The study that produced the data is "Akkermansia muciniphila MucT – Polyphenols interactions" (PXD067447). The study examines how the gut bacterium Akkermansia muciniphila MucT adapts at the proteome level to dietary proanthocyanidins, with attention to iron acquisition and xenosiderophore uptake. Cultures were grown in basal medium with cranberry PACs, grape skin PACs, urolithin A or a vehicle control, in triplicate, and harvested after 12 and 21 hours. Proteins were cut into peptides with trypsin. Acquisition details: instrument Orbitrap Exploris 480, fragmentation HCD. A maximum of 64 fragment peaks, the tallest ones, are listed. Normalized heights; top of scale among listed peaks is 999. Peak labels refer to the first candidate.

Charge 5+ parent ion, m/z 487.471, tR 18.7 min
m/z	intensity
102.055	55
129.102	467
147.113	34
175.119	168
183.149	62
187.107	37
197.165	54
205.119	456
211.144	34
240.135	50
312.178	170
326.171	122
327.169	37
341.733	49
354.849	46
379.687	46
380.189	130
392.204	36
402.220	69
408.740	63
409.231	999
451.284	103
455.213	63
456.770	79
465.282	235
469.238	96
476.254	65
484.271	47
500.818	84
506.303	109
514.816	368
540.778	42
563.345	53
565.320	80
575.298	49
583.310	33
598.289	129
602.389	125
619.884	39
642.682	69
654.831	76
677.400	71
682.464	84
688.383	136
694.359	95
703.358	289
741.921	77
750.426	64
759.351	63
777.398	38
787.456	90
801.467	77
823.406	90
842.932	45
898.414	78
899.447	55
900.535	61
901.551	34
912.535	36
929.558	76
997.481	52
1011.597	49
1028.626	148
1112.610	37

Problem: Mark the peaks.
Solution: 175.119: y1 +R, 312.178: y2 +H, 409.231: y3 +P, 205.119: y3++, 565.320: y5 +GV, 694.359: y6 +E, 823.406: y7 +E, 476.254: y8++ +K, 540.778: y9++ +E, 598.289: y10++ +D, 654.831: y11++ +L, 703.358: y12++ +P, 469.238: y12+++, 408.740: b7++, 929.558: b8 +I, 465.282: b8++, 1028.626: b9 +V, 514.816: b9++, 563.345: b10++ +P, 619.884: b11++ +L, 677.400: b12++ +D, 741.921: b13++ +E, 642.682: b17+++, 392.204: y3-NH3, 912.535: b8-NH3, 456.770: b8-NH3++, 1011.597: b9-NH3, 506.303: b9-NH3++, 183.149: int. PL-CO, 211.144: int. PL, 326.171: int. PLD, 455.213: int. PLDE, 583.310: int. PLDEK, 102.055: imm E

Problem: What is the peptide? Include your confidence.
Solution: KIASRPYIVPLDEKEEGVPHR [almost certain, 99%]